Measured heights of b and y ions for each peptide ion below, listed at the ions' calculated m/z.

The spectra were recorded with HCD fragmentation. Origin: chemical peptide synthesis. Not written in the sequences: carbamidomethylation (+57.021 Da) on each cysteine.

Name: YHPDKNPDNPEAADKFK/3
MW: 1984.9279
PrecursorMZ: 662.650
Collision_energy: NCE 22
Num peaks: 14
294.181 1 y2
301.130 57 b2
422.276 1 y3
453.240 3 y8^2
484.217 4 b8^2
510.261 3 y9^2
541.239 3 b9^2
616.301 2 y11^2
679.377 1 y6
737.370 2 y13^2
782.837 2 b14^2
843.410 100 y15^2
905.473 4 y8
1019.516 2 y9

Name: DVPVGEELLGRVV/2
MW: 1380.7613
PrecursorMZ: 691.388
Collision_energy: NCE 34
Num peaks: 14
215.103 8 b2
217.155 4 y2
312.155 9 b3
373.256 3 y3
411.224 1 b4
430.277 25 y4
543.361 15 y5
584.340 100 y11^2
656.445 11 y6
785.488 11 y7
914.531 5 y8
971.552 42 y9
1070.620 9 y10
1167.673 11 y11

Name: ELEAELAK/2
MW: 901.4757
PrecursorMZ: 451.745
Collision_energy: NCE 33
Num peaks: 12
147.113 65 y1
218.150 97 y2
243.134 26 b2
331.234 66 y3
372.177 1 b3
387.224 1 y7^2
443.214 12 b4
460.277 43 y4
531.314 100 y5
572.256 2 b5
660.356 98 y6
773.440 7 y7

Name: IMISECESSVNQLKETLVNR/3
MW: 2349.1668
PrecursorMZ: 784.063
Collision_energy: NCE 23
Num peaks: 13
245.132 65 b2
358.216 18 b3
445.248 6 b4
574.291 6 b5
607.846 6 y10^2
700.896 6 y12^2
744.412 15 y13^2
808.934 15 y14^2
888.949 38 y15^2
953.470 24 y16^2
996.986 100 y17^2
1053.528 74 y18^2
1119.049 9 y19^2

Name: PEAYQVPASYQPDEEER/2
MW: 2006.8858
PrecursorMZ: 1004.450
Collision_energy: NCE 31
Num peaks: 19
175.119 5 y1
227.103 15 b2
298.140 17 b3
304.162 4 y2
433.204 10 y3
461.203 7 b4
562.247 12 y4
589.262 20 b5
660.789 2 y11^2
688.330 15 b6
774.326 15 y6
902.385 3 y7
1065.448 2 y8
1152.480 5 y9
1223.517 4 y10
1320.570 100 y11
1419.639 12 y12
1547.697 4 y13
1710.761 2 y14

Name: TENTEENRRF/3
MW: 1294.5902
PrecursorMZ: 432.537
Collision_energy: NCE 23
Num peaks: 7
231.098 14 b2
296.669 2 y4^2
361.191 1 y5^2
425.712 2 y6^2
476.236 9 y7^2
533.257 100 y8^2
597.779 28 y9^2

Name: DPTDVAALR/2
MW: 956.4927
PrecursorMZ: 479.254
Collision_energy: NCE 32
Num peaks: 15
175.119 21 y1
213.087 27 b2
265.176 2 y5^2
288.203 8 y2
314.135 24 b3
359.240 28 y3
421.740 27 y8^2
429.162 22 b4
430.277 100 y4
528.230 5 b5
529.346 81 y5
599.267 2 b6
644.373 95 y6
745.420 86 y7
842.473 2 y8

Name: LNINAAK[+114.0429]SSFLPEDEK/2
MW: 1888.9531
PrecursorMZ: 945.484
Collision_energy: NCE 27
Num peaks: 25
147.113 4 y1
228.134 28 b2
276.155 9 y2
341.218 6 b3
391.182 8 y3
455.261 7 b4
520.225 4 y4
526.298 10 b5
597.336 7 b6
617.278 100 y5
718.357 2 y12^2
730.362 17 y6
775.378 6 y13^2
831.920 9 y14^2
839.473 7 b7
877.430 7 y7
926.505 4 b8
964.462 12 y8
1051.494 36 y9
1160.606 6 b10
1273.690 17 b11
1293.632 17 y10
1364.669 15 y11
1435.706 12 y12
1549.749 9 y13